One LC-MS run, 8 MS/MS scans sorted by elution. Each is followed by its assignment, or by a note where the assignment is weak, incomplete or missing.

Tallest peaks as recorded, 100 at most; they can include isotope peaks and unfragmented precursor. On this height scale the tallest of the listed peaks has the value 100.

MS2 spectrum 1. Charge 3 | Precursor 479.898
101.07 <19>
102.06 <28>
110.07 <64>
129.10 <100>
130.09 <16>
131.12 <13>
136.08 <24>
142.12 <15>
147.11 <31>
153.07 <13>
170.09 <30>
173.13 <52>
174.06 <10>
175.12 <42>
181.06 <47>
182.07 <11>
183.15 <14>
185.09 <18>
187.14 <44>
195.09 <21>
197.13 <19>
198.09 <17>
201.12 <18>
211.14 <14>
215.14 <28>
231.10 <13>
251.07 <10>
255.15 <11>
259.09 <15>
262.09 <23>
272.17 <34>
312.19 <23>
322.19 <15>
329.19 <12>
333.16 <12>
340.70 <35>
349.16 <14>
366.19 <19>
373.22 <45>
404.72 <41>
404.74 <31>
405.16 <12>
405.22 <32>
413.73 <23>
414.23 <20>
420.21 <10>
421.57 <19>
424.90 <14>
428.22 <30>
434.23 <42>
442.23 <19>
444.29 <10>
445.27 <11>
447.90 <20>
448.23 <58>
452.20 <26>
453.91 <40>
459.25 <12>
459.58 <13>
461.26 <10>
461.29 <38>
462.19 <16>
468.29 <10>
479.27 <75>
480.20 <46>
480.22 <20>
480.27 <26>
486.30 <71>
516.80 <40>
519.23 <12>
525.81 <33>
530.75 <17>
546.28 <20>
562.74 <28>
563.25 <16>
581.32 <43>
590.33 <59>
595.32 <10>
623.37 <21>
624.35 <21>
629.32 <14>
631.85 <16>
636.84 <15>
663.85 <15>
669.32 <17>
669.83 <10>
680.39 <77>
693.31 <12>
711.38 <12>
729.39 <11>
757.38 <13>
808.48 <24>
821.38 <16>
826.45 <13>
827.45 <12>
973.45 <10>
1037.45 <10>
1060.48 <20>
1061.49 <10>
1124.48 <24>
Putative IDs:
1) ITVSSEQM[Oxidation]SHFR (prob. 99%)
Annotated peaks:
101.07	Imm-Q
102.06	Imm-E
110.07	Imm-H
175.12	y1
187.14	a2
197.13	b2-18
215.14	b2
322.19	y2
459.25	y3
519.23	y8(2+)
530.75	y9-64(2+)
546.28	y4
562.74	y9(2+)
563.25	y9(2+) iso1
629.32	y5-64
693.31	y5
757.38	y6-64
821.38	y6
973.45	y8-64
1037.45	y8
1060.48	y9-64
1061.49	y9-64 iso1
1124.48	y9

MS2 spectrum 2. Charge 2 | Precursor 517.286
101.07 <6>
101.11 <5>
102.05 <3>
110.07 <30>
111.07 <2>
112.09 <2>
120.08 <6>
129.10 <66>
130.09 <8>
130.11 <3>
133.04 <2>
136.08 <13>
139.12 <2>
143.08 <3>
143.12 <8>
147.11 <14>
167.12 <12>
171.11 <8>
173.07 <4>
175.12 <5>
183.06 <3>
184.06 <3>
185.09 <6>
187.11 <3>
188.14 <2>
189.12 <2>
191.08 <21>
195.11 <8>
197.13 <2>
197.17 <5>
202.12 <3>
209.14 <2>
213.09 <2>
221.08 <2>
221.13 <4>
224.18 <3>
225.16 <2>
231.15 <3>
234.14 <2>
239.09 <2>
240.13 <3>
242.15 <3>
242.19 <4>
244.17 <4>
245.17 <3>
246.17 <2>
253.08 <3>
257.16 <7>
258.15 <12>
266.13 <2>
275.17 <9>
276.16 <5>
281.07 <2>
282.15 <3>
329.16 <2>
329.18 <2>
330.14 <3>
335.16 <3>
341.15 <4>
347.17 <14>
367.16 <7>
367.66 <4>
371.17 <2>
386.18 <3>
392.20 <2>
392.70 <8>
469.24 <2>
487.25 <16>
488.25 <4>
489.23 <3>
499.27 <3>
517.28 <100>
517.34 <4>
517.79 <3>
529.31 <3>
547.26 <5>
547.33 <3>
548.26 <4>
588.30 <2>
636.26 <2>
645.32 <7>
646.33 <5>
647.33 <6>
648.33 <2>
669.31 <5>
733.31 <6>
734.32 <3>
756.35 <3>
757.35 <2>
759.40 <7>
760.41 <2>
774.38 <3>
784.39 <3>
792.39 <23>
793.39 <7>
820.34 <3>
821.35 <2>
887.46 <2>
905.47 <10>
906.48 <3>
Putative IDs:
1) KLFGTPN[Deamidated]QK (prob. 98%)
Annotated peaks:
101.07	Imm-Q
101.11	a1
120.08	Imm-F
129.10	y1-18
130.09	y1-17
130.11	y1-18 iso1
147.11	y1
224.18	b2-18
225.16	b2-17
242.19	b2
257.16	y2-18
258.15	y2-17
275.17	y2
341.15	internal PN[Deamidated]Q
469.24	y4-18
487.25	y4
488.25	y4 iso1
529.31	b5-18
547.33	b5
588.30	y5
645.32	y6
646.33	y6 iso1
759.40	b7
760.41	b7 iso1
774.38	y7-18
792.39	y7
793.39	y7 iso1
887.46	b8
905.47	y8
906.48	y8 iso1

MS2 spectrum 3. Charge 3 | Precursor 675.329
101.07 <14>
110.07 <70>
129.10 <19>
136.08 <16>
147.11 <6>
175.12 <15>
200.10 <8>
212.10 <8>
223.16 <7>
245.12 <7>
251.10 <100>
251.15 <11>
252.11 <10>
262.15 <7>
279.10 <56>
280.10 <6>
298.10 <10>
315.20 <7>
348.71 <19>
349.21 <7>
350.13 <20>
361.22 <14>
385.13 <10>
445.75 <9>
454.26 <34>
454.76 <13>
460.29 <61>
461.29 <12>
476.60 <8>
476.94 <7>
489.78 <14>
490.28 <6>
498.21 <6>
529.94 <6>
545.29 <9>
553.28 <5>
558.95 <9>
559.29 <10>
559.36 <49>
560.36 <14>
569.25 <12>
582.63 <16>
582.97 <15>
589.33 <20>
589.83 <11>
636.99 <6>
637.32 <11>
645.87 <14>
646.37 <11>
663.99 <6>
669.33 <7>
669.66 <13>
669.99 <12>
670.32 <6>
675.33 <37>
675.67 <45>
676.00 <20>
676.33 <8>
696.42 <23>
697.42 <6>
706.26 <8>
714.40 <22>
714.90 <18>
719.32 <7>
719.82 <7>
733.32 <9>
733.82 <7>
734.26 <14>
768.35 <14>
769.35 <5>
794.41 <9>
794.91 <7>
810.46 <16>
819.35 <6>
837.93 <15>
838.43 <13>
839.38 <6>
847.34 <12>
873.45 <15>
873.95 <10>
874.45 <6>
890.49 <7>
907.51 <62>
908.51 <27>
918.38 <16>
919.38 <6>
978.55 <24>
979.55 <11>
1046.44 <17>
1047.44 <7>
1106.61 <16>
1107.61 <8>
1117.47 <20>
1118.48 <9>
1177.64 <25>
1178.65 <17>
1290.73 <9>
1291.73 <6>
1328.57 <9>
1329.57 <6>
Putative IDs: no confident match

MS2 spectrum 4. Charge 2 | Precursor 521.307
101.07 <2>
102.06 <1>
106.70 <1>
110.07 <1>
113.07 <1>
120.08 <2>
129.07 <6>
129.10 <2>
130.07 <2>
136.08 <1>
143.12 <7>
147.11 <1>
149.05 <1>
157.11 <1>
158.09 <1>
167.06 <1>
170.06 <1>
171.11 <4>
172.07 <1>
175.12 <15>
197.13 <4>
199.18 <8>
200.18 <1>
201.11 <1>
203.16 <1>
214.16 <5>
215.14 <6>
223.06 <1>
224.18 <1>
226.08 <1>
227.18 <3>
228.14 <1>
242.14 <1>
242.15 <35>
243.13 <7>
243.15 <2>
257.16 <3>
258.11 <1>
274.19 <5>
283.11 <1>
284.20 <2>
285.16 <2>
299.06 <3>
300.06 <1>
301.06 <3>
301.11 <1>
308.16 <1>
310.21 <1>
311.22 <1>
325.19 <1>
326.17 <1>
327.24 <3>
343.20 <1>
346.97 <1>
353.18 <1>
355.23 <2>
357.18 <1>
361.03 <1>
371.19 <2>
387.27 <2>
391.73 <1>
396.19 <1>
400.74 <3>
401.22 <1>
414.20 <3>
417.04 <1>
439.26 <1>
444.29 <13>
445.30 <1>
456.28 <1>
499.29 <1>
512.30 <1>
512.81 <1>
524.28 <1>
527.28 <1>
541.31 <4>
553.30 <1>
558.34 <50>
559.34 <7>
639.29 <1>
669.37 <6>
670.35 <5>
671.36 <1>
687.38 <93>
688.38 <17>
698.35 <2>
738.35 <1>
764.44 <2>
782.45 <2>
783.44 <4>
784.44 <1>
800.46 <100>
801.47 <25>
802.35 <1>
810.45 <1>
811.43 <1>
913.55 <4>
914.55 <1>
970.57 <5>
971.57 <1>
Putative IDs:
1) AGILENGIVR (prob. 99%)
Annotated peaks:
101.07	a2
102.06	Imm-E
129.07	b2
143.12	internal GI-28
157.11	y1-18
158.09	y1-17
171.11	internal GI
172.07	internal NG
175.12	y1
199.18	internal IL-28
200.18	internal IL-28 iso1
214.16	a3
215.14	internal LE-28
227.18	internal IL
242.15	b3
243.13	internal LE
243.15	b3 iso1
257.16	y2-17
274.19	y2
283.11	internal ENG-18
284.20	internal GIL
285.16	internal NGI
301.11	internal ENG
327.24	a4
355.23	b4
357.18	internal LEN
387.27	y3
391.73	y7-18(2+)
400.74	y7(2+)
414.20	internal LENG
444.29	y4
445.30	y4 iso1
512.30	precursor-18(2+)
512.81	precursor-18(2+) iso1
541.31	y5-17
558.34	y5
559.34	y5 iso1
669.37	y6-18
670.35	y6-17
671.36	y6-17 iso1
687.38	y6
688.38	y6 iso1
782.45	y7-18
783.44	y7-17
784.44	y7-17 iso1
800.46	y7
801.47	y7 iso1
913.55	y8
914.55	y8 iso1
970.57	y9
971.57	y9 iso1

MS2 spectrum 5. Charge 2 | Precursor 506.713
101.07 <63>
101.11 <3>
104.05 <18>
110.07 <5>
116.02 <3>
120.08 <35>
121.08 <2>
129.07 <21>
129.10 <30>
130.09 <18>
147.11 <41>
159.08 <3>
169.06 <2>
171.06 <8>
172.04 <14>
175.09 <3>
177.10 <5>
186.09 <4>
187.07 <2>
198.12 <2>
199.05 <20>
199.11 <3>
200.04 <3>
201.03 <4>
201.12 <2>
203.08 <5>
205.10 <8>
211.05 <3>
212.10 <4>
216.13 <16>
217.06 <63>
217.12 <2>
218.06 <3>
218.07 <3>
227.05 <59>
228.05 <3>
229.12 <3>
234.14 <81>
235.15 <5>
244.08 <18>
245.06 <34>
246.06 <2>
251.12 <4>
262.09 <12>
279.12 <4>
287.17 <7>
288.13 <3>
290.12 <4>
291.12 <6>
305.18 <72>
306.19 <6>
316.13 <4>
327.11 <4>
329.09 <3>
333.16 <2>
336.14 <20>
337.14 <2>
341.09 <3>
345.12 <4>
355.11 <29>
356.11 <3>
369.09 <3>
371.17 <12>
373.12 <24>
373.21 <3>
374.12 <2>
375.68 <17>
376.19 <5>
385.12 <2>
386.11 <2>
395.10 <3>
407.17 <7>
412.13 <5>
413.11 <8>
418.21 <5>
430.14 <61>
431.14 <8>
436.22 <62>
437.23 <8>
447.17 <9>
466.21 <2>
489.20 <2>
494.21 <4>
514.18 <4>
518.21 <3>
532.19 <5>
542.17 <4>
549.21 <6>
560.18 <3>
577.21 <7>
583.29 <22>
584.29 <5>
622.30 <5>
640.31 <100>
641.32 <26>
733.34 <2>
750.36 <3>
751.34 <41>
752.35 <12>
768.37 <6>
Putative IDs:
1) C[Pyro-carbamidomethyl]TQGFMASK (prob. 75%)
Annotated peaks:
101.07	Imm-Q
101.11	Imm-K
104.05	Imm-M
116.02	a1
120.08	Imm-F
121.08	Imm-F iso1
129.10	y1-18
130.09	y1-17
147.11	y1
159.08	internal AS
175.09	internal MA-28
177.10	internal GF-28
186.09	internal QG
203.08	internal MA
205.10	internal GF
216.13	y2-18
217.06	a2
217.12	y2-17
218.07	a2 iso1
227.05	b2-18
228.05	b2-18 iso1
234.14	y2
235.15	y2 iso1
245.06	b2
246.06	b2 iso1
251.12	internal FM-28
279.12	internal FM
287.17	y3-18
290.12	internal MAS
305.18	y3
306.19	y3 iso1
333.16	internal QGF
336.14	internal GFM
337.14	internal GFM iso1
345.12	a3
355.11	b3-18
356.11	b3-18 iso1
373.12	b3
374.12	b3 iso1
375.68	y7-18(2+)
376.19	y7-18(2+) iso1
407.17	internal GFMA
412.13	b4-18
413.11	b4-17
418.21	y4-18
430.14	b4
431.14	b4 iso1
436.22	y4
437.23	y4 iso1
549.21	a5
560.18	b5-17
577.21	b5
583.29	y5
584.29	y5 iso1
622.30	y6-18
640.31	y6
641.32	y6 iso1
750.36	y7-18
751.34	y7-17
752.35	y7-17 iso1
768.37	y7

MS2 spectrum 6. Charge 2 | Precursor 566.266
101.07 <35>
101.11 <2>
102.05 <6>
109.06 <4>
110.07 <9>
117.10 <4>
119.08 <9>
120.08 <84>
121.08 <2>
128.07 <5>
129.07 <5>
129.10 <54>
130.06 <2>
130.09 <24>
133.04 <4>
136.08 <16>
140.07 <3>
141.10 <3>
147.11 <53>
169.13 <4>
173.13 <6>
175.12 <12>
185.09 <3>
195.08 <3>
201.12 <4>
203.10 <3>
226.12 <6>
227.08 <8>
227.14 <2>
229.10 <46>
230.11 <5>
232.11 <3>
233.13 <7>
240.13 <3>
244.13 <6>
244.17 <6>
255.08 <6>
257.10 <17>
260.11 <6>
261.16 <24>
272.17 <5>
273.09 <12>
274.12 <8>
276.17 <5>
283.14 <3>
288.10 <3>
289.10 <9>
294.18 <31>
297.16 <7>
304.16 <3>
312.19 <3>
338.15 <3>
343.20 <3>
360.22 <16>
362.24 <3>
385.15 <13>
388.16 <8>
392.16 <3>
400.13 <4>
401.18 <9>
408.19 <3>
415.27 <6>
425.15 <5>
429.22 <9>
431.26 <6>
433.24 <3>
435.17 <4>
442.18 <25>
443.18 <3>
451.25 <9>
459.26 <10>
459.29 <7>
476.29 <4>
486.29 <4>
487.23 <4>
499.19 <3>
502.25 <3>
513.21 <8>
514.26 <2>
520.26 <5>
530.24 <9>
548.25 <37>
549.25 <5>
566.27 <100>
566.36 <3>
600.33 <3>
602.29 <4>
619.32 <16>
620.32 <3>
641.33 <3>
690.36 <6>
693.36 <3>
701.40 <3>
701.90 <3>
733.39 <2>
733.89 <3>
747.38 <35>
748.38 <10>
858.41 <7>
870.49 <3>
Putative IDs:
1) C[Carbamidomethyl]LQ[Ammonia-loss]GAC[Carbamidomethyl]VVNK (prob. 75%)
Annotated peaks:
101.11	Imm-K
129.10	y1-18
130.09	y1-17
133.04	a1
147.11	y1
244.13	y2-17
261.16	y2
274.12	b2
289.10	internal GAC[Carbamidomethyl]
343.20	y3-17
360.22	y3
385.15	b3
388.16	internal GAC[Carbamidomethyl]V
400.13	internal Q[Ammonia-loss]GAC[Carbamidomethyl]
425.15	b4-17
442.18	b4
443.18	b4 iso1
459.29	y4
513.21	b5
566.27	precursor(2+)
602.29	y5-17
619.32	y5
620.32	y5 iso1
690.36	y6
747.38	y7
748.38	y7 iso1
858.41	y8

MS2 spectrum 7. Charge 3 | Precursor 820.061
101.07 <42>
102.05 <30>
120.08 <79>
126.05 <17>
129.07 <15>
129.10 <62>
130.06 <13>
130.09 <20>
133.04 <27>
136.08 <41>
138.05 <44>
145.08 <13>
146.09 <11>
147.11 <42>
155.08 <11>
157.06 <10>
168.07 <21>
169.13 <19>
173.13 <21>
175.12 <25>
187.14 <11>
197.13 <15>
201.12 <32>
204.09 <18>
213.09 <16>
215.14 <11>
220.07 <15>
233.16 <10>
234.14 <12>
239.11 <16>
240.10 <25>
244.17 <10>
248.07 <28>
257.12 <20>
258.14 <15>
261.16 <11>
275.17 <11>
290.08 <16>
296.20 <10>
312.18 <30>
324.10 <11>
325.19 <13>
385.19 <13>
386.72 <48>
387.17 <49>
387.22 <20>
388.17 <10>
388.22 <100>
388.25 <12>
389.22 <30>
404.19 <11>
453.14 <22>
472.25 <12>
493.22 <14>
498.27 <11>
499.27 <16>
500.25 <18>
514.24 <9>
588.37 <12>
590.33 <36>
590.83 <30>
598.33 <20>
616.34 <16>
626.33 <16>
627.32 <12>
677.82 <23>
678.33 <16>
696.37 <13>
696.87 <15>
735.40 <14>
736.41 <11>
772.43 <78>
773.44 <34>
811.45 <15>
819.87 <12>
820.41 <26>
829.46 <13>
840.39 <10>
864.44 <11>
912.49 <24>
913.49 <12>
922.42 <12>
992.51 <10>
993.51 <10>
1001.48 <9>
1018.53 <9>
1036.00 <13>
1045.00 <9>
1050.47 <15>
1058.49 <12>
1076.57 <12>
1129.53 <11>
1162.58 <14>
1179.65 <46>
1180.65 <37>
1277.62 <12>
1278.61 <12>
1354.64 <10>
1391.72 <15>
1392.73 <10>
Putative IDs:
1) QQFLVYC[Carbamidomethyl]EIDGSGNGW[Oxidation]TVLQK (prob. 70%)
Annotated peaks:
101.07	a1
102.05	Imm-E
120.08	Imm-F
129.10	y1-18
130.09	y1-17
133.04	Imm-C(cam)
136.08	Imm-Y
147.11	y1
239.11	b2-18
240.10	b2-17
244.17	y4(2+)
257.12	b2
258.14	y2-17
275.17	y2
386.72	y6-18(2+)
387.17	b3-17
387.22	y6-18(2+) iso1
388.17	b3-17 iso1
388.25	y3
404.19	b3
453.14	internal YC[Carbamidomethyl]E
472.25	y8-18(2+)
499.27	b4-18
500.25	b4-17
588.37	y5
598.33	b5-18
616.34	b5
772.43	y6-18
773.44	y6-18 iso1
829.46	y7-18
840.39	y15(2+)
922.42	b7-17
1018.53	y9
1050.47	b8-18
1162.58	y11
1277.62	y12
1278.61	y12 iso1

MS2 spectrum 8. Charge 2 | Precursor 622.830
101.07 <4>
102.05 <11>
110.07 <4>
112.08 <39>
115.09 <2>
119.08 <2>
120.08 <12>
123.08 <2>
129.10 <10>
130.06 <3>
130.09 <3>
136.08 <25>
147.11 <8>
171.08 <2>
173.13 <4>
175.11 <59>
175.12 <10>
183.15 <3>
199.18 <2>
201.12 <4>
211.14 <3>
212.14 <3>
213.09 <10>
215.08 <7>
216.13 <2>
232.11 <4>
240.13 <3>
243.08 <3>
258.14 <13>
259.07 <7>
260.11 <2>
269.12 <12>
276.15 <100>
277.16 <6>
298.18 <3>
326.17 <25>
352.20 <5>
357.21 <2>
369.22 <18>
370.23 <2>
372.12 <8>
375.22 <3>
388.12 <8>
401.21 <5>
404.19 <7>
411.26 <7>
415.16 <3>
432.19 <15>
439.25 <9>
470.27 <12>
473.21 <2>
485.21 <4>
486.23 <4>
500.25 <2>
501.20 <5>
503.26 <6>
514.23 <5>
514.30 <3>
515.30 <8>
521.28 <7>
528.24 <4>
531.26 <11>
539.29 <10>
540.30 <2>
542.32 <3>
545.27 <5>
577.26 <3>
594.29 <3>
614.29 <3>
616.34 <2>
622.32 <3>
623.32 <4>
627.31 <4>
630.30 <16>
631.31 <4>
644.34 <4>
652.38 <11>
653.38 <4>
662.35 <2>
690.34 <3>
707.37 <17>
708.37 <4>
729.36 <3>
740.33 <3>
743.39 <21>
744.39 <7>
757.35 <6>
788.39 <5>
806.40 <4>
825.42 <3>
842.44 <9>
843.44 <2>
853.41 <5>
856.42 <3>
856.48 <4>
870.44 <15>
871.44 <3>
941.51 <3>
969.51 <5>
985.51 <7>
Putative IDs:
1) LPDLPGNYVTK[Formyl] (prob. 90%)
Annotated peaks:
136.08	Imm-Y
175.11	y1
183.15	a2
211.14	b2
258.14	y2-18
269.12	internal PGN
276.15	y2
277.16	y2 iso1
298.18	a3
326.17	b3
357.21	y3-18
375.22	y3
411.26	a4
432.19	internal PGNY
439.25	b4
531.26	internal PGNYV
594.29	internal PDLPGN
690.34	b7-17
707.37	b7
708.37	b7 iso1
788.39	y7-18
806.40	y7
842.44	a8
843.44	a8 iso1
853.41	b8-17
870.44	b8
871.44	b8 iso1
941.51	a9
969.51	b9

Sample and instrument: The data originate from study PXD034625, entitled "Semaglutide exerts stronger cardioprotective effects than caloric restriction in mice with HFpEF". The specimen is from Mus musculus. Sample conditions: material: blood plasma. Peptides were generated by digestion with trypsin. The method of fragmentation was HCD.